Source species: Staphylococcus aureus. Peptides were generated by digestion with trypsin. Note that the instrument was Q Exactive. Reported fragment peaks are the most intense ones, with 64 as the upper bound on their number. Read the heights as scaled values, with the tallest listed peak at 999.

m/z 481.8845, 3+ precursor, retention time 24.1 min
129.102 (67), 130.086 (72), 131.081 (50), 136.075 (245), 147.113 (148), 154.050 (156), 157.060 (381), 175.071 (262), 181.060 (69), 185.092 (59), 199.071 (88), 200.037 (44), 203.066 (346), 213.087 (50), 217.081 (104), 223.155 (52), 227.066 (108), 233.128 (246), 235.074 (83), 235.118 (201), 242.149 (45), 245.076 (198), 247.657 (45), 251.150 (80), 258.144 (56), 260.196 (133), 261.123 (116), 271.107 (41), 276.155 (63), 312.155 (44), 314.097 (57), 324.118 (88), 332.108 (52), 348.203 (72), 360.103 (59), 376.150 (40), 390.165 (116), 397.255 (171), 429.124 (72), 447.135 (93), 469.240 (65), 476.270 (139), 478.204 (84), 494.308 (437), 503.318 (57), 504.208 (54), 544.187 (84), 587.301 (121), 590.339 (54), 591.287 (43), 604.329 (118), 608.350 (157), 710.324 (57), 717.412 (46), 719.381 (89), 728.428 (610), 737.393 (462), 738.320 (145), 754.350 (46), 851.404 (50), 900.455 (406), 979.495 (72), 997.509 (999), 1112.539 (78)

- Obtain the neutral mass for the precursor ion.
  Using (m/z − 1.00728) × 3, the mass is 1442.632 Da.

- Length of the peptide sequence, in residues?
  A total of 12 residues.

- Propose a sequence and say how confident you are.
  SDEDPYENPHIK (99%)

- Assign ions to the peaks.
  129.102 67 y1-H2O
130.086 72 y1-NH3
131.081 50 ?
136.075 245 immonium Y
147.113 148 y1
154.050 156 ?
157.060 381 ?
175.071 262 a2
181.060 69 ?
185.092 59 DP-CO internal
199.071 88 ?
200.037 44 ?
203.066 346 b2
213.087 50 DP internal
217.081 104 DE-CO internal
223.155 52 HI-CO internal
227.066 108 DE-H2O internal
233.128 246 PY-CO internal
235.074 83 ?
235.118 201 PH internal
242.149 45 ?
245.076 198 DE internal
247.657 45 y4++
251.150 80 HI internal
258.144 56 ?
260.196 133 y2
261.123 116 PY internal
271.107 41 ?
276.155 63 ?
312.155 44 ?
314.097 57 b3-H2O
324.118 88 ?
332.108 52 b3
348.203 72 PHI internal
360.103 59 DED internal
376.150 40 DPY internal
390.165 116 PYE internal
397.255 171 y3
429.124 72 b4-H2O
447.135 93 b4
469.240 65 ?
476.270 139 ?
478.204 84 ENPH internal
494.308 437 y4
503.318 57 ?
504.208 54 PYEN internal
544.187 84 b5
587.301 121 ?
590.339 54 ?
591.287 43 ?
604.329 118 ?
608.350 157 y5
710.324 57 ?
717.412 46 ?
719.381 89 y6-H2O
728.428 610 ?
737.393 462 y6
738.320 145 PYENPH internal
754.350 46 ?
851.404 50 ?
900.455 406 y7
979.495 72 y8-H2O
997.509 999 y8
1112.539 78 y9